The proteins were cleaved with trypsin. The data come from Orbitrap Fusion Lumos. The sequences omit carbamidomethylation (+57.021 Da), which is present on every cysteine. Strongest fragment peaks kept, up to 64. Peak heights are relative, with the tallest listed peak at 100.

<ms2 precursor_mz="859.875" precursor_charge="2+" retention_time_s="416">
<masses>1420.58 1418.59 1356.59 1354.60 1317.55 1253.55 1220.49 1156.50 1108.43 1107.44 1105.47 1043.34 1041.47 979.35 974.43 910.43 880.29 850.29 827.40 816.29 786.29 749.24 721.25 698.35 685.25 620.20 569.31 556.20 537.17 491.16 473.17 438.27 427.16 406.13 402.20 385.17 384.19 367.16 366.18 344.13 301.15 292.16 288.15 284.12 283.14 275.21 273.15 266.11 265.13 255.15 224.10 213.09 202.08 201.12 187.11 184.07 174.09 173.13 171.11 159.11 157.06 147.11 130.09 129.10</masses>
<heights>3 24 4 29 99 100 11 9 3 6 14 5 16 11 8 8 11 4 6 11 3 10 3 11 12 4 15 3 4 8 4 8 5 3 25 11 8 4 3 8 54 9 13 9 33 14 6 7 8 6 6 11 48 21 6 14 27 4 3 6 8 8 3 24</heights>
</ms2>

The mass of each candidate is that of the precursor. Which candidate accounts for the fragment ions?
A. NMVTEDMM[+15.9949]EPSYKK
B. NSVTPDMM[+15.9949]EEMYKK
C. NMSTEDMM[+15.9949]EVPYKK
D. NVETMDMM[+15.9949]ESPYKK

It is B, NSVTPDMM[+15.9949]EEMYKK. The counts of b and y ions that match are 3 for A, 14 for B, 3 for C and 3 for D.

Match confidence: 95%
Fragment annotation:
129.10,y1-H2O
130.09,y1-NH3
147.11,y1
159.11,internal SV-CO
173.13,internal VT-CO
174.09,a2
184.07,b2-H2O
187.11,internal SV
201.12,internal VT
202.08,b2
213.09,internal PD
273.15,a3
275.21,y2
283.14,b3-H2O
288.15,internal SVT
292.16,internal YK
301.15,b3
344.13,internal PDM
384.19,b4-H2O
385.17,b4-NH3
402.20,b4
438.27,y3
491.16,internal PDMM[+15.9949]
537.17,internal MM[+15.9949]EE
569.31,y4
620.20,internal PDMM[+15.9949]E
698.35,y5
749.24,internal PDMM[+15.9949]EE
827.40,y6
910.43,y7-CH4SO
974.43,y7
1041.47,y8-CH4SO
1105.47,y8
1156.50,y9-CH4SO
1220.49,y9
1253.55,y10-CH4SO
1317.55,y10
1354.60,y11-CH4SO
1418.59,y11